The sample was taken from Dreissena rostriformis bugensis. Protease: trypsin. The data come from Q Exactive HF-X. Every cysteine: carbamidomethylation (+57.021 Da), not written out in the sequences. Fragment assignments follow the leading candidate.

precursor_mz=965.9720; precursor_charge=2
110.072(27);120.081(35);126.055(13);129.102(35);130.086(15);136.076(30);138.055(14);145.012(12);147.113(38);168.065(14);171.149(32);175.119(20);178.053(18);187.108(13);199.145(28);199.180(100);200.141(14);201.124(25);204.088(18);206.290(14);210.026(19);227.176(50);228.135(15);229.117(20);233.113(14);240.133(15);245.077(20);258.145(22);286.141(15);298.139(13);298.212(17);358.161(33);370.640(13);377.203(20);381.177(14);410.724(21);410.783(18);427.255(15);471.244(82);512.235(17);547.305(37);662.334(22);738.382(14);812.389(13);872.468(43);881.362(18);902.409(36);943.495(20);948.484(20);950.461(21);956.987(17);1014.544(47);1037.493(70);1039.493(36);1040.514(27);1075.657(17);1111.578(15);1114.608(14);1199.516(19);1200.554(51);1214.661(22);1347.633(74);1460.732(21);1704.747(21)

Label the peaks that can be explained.
147.113,y1
377.203,y3
547.305,y5
662.334,y6
950.461,y8
1037.493,y9
1200.554,y10
1347.633,y11
227.176,b2
471.244,b4
129.102,y1-H2O
130.086,y1-NH3
258.145,y2-H2O
199.180,a2
201.124,internal DI-CO
229.117,internal DI
245.077,internal ED
286.141,internal DGL
358.161,internal IED
120.081,Imm-F
136.076,Imm-Y

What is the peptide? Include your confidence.
LIEDIFYSCKDGLTEK, probability 0.99

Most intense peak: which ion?
At m/z 199.180: a2, corresponding to the first 2 residues (LI), charge 1+, minus CO.